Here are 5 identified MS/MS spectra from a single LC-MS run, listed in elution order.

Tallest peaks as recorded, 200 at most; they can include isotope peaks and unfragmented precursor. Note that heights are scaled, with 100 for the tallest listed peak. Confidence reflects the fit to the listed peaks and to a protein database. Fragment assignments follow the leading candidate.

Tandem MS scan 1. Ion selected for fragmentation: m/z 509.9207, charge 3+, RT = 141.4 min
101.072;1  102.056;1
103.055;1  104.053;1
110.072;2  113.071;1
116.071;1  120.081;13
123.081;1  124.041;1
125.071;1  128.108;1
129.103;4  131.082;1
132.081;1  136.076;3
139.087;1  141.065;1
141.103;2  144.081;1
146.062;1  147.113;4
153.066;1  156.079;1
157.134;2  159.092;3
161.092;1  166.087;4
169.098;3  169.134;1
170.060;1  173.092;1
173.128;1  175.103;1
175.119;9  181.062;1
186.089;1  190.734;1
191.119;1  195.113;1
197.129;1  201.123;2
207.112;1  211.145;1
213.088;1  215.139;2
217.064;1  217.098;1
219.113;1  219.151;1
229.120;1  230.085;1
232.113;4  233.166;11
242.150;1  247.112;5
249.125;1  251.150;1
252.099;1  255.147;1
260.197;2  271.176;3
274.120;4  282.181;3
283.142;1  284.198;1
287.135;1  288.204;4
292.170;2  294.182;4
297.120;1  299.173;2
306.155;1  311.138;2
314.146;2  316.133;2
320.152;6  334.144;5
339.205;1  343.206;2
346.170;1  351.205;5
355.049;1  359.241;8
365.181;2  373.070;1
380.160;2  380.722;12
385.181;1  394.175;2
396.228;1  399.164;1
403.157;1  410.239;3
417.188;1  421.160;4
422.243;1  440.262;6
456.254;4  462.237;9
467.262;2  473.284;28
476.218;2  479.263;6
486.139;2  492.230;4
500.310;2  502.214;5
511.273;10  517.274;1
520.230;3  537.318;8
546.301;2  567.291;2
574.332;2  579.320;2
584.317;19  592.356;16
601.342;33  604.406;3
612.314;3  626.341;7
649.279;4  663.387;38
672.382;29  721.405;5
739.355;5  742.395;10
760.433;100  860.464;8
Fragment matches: {"175.119": "y1 +R", "288.204": "y2 +I", "359.241": "y3 +A", "473.284": "y4 +N", "601.342": "y5 +Q", "672.382": "y6 +A", "860.464": "y8 +TS", "247.112": "b2 +VM(ox)", "334.144": "b3 +S", "520.230": "b4 +W", "271.176": "y2-NH3", "456.254": "y4-NH3", "584.317": "y5-NH3", "316.133": "b3-H2O", "502.214": "b4-H2O", "649.279": "b5-H2O", "492.230": "a4", "287.135": "internal SAQ", "299.173": "internal NAI", "314.146": "internal AQN", "385.181": "internal AQNA", "101.072": "imm Q", "104.053": "imm M", "120.081": "imm F", "159.092": "imm W"}
Best hit: VM(ox)SWFTSAQNAIR with an M+1 precursor (0.99)
Formula: C67H103N19O20S
Backbone bonds with an ion: 10 of 12

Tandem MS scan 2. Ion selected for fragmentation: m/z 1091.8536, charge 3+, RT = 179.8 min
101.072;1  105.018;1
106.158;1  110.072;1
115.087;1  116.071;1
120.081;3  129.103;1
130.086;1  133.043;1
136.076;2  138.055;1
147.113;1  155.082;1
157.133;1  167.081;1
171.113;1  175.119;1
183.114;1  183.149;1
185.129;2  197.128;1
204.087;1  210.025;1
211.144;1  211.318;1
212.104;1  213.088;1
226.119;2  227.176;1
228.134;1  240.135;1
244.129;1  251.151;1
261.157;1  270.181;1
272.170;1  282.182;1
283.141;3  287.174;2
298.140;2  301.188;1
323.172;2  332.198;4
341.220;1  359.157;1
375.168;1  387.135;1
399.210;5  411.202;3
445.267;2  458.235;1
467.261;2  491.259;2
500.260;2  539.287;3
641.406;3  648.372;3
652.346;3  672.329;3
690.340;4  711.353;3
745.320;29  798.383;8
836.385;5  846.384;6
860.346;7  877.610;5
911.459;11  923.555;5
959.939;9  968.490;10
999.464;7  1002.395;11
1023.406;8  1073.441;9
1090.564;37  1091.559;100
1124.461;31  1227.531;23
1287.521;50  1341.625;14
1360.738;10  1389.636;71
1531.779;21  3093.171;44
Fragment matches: {"175.119": "y1 +R", "399.210": "y3 +SH", "745.320": "y7", "860.346": "y8 +D", "1023.406": "y9 +Y", "1124.461": "y10 +T", "1287.521": "y11 +Y", "1389.636": "y26^2", "185.129": "b2 +LA", "332.198": "b3 +F", "968.490": "b9-NH3", "157.133": "a2", "155.082": "internal GP", "171.113": "internal IG", "226.119": "internal PQ", "283.141": "internal GPQ", "323.172": "internal PPQ", "411.202": "internal PQGQ", "491.259": "internal PPQPA", "101.072": "imm Q", "110.072": "imm H", "120.081": "imm F", "136.076": "imm Y"}
Best hit: LAFYPPQPAGYSIGPQGQLYTYDGSSDSHR with an M+1 precursor (0.90)
Formula: C148H210N38O47
Backbone bonds with an ion: 10 of 29
Source protein: Abhydrolase domain-containing protein FAM108A (BN1205_063970, B9PLW3)
Protein positions: 37-66
Protein's organism: Toxoplasma gondii

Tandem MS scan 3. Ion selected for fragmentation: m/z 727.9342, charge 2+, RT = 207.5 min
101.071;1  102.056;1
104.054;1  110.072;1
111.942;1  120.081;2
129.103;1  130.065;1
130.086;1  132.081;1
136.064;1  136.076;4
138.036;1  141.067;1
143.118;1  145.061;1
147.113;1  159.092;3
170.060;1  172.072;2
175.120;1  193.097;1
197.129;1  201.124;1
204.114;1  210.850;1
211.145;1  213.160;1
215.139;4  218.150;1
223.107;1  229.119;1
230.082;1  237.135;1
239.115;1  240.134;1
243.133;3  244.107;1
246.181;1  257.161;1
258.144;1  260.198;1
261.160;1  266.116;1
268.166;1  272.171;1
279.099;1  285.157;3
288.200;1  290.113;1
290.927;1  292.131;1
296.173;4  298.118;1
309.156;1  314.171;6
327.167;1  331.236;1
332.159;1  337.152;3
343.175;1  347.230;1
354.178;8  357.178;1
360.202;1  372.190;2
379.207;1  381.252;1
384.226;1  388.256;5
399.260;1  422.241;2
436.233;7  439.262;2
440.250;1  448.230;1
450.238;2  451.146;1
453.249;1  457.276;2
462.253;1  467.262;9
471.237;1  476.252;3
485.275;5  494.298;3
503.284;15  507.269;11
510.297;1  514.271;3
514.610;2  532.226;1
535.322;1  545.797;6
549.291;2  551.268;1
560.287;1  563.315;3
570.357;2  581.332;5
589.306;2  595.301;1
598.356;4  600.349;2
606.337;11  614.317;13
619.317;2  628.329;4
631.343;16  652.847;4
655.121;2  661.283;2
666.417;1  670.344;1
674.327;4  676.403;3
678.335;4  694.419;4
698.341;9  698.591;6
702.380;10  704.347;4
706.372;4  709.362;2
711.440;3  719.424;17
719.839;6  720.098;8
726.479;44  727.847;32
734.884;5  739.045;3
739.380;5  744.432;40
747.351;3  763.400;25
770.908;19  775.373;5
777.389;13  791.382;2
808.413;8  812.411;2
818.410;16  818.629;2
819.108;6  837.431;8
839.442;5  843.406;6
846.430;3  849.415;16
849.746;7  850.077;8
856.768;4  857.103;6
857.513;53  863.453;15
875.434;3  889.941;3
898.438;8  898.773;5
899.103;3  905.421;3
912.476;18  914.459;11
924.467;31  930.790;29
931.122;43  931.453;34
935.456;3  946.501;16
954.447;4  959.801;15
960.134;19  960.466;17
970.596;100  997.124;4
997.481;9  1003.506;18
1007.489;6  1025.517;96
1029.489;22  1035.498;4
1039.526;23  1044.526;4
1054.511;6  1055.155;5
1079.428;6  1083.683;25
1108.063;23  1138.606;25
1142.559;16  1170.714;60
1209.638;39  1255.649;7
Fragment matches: {"147.113": "y1 +K", "218.150": "y2 +A", "331.236": "y3 +L", "388.256": "y4 +G", "503.284": "y5 +N(deam)", "631.343": "y6 +Q", "744.432": "y7 +L", "857.513": "y8 +L", "970.596": "y9 +L", "1083.683": "y10 +I", "1170.714": "y11 +S", "172.072": "b2 +GN", "285.157": "b3 +I", "372.190": "b4 +S", "485.275": "b5 +I", "598.356": "b6 +L", "711.440": "b7 +L", "129.103": "y1-H2O", "130.086": "y1-NH3", "201.124": "y2-NH3", "614.317": "y6-NH3", "354.178": "b4-H2O", "467.262": "b5-H2O", "581.332": "b6-NH3", "694.419": "b7-NH3", "257.161": "a3", "457.276": "a5", "719.424": "precursor-NH3^2", "357.178": "internal LQN(deam)", "101.071": "imm Q"}
Best hit: GNISILLLQN(deam)GLAK (0.99)
Formula: C65H115N17O20
Backbone bonds with an ion: 12 of 13
Source protein: Nuclease and tudor domain-containing protein (BN1205_035920, B9PNS2)
Protein positions: 276-289
Protein's organism: Toxoplasma gondii

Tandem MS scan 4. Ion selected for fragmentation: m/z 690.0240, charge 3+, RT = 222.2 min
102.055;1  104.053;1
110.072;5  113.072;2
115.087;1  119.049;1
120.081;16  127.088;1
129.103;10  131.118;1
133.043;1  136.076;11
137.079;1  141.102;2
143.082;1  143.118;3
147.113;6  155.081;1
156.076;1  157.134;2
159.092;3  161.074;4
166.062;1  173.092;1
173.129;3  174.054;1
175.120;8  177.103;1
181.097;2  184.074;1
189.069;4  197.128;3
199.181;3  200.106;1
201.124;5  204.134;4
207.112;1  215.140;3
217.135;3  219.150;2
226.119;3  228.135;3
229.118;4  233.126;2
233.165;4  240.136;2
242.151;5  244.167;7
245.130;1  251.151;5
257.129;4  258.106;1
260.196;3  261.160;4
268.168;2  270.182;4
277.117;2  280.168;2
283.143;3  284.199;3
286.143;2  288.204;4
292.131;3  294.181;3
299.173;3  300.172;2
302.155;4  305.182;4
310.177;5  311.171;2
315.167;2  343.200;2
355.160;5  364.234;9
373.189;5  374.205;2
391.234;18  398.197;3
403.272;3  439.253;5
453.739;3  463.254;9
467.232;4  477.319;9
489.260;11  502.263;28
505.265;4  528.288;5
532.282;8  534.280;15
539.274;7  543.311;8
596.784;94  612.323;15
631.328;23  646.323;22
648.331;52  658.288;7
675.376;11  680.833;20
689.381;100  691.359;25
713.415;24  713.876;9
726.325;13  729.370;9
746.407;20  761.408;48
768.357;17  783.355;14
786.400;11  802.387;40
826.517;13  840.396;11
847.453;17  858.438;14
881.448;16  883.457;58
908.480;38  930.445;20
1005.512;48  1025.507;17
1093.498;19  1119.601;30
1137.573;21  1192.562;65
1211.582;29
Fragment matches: {"147.113": "y1 +K", "204.134": "y2 +G", "305.182": "y3 +T", "463.254": "y5 +AS", "534.280": "y6 +A", "648.331": "y7 +N", "761.408": "y8 +L", "908.480": "y9 +F", "883.457": "y17^2", "1005.512": "y19^2 +ML", "189.069": "b2 +GM", "302.155": "b3 +L", "129.103": "y1-H2O", "374.205": "y4-H2O", "161.074": "a2", "226.119": "internal PAG", "258.106": "internal AGE", "299.173": "internal LNA", "315.167": "internal GEK", "355.160": "internal PAGE", "102.055": "imm E", "104.053": "imm M", "120.081": "imm F"}
Best hit: GMLPAGEKFDLFLNAASTGK with an M+1 precursor (0.99)
Formula: C93H147N23O28S
Backbone bonds with an ion: 11 of 19
Source protein: WD40 repeat-containing protein SMU1 (BN1205_084150, B9PTG1)
Protein positions: 177-196
Protein's organism: Toxoplasma gondii

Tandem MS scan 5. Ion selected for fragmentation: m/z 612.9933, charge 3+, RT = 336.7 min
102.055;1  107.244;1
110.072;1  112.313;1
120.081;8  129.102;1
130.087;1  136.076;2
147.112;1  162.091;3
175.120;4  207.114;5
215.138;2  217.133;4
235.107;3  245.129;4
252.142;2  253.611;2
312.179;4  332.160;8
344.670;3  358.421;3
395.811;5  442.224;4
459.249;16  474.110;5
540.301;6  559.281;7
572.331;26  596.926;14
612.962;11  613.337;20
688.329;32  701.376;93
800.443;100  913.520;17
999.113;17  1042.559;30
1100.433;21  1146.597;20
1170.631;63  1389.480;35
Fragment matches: {"175.120": "y1 +R", "312.179": "y2 +H", "459.249": "y3 +F", "572.331": "y4 +I", "701.376": "y5 +E", "800.443": "y6 +V", "913.520": "y7 +L", "1042.559": "y8 +E", "1170.631": "y9 +Q", "235.107": "b2 +FS", "332.160": "b3 +P", "442.224": "y3-NH3", "207.114": "a2", "217.133": "internal PF-CO", "245.129": "internal PF", "688.329": "internal PFSVQE", "102.055": "imm E", "110.072": "imm H", "120.081": "imm F"}
Best hit: FSPFSVQELVEIFHR with an M+2 precursor (0.99)
Formula: C87H127N21O23
Backbone bonds with an ion: 11 of 14

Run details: The study covers Homo sapiens and Toxoplasma gondii RH. Sample details: strain: RH AP2XII-1 mAID / AP2XI-2 mAID; material: infected human foreskin fibroblast cells; genotype: AP2XII-1 and AP2XI-2 conditional double knockdown (auxin-inducible degron); treatment: indole-3-acetic acid (AP2 depletion); time: 48 h; medium: DMEM with 10% fetal bovine serum. The enzyme used for digestion was trypsin. The mass spectrometer used for acquisition was Q Exactive HF.